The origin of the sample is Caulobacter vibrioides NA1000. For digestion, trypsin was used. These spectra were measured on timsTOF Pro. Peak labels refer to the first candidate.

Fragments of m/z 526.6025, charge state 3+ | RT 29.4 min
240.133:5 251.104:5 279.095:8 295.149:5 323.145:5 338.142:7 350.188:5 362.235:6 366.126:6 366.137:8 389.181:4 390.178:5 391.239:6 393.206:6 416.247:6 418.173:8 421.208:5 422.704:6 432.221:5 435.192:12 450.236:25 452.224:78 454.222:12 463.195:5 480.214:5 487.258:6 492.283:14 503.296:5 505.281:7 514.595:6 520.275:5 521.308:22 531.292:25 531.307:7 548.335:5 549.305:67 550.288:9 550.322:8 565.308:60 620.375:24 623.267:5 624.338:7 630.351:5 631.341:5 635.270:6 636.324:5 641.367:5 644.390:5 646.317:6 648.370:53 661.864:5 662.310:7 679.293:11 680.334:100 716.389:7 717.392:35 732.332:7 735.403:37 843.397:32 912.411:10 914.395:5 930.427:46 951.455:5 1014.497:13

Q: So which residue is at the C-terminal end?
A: Arginine, i.e. R.

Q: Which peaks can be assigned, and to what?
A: SY internal = 251.10, YD internal = 279.10, SYD internal = 366.13, YGTV internal = 421.21, b4-18 = 432.22, b4 = 450.24, y3 = 452.22, a5 = 521.31, b5-18 = 531.29, b5 = 549.31, y4 = 565.31, a6 = 620.38, b6-17 = 631.34, b6 = 648.37, y5 = 680.33, b7-18 = 717.39, b7 = 735.40, y6 = 843.40, y7-18 = 912.41, y7 = 930.43

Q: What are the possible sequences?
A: KYGTVVSYDLNYR (very high, 99%)